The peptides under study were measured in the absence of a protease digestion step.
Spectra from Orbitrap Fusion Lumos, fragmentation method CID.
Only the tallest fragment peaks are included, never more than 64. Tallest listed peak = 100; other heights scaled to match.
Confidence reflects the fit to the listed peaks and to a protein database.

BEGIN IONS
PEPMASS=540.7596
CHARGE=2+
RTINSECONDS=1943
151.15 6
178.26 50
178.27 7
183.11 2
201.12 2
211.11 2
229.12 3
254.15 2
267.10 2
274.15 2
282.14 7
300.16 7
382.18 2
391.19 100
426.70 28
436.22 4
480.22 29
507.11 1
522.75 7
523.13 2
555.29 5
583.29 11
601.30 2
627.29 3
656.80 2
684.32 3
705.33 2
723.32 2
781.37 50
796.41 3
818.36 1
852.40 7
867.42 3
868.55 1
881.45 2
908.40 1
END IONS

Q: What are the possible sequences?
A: EVAPGFGRTM[+15.9949]
Conf.: secure, 99%

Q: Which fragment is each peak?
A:
mz,ion
201.12,a2
211.11,b2-H2O
229.12,b2
267.10,y2
282.14,b3-H2O
300.16,b3
382.18,y7-H2O²⁺
391.19,y7²⁺
426.70,y8²⁺
436.22,b5-H2O
480.22,y4
583.29,b6-H2O
601.30,b6
627.29,y5
684.32,y6
781.37,y7
796.41,b8-H2O
852.40,y8

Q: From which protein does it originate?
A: Brain-enriched guanylate kinase-associated protein (BEGAIN, Q9BUH8), residues 363 to 372.

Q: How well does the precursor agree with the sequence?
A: We calculate m/z 540.7608, so the error is -2.2 ppm.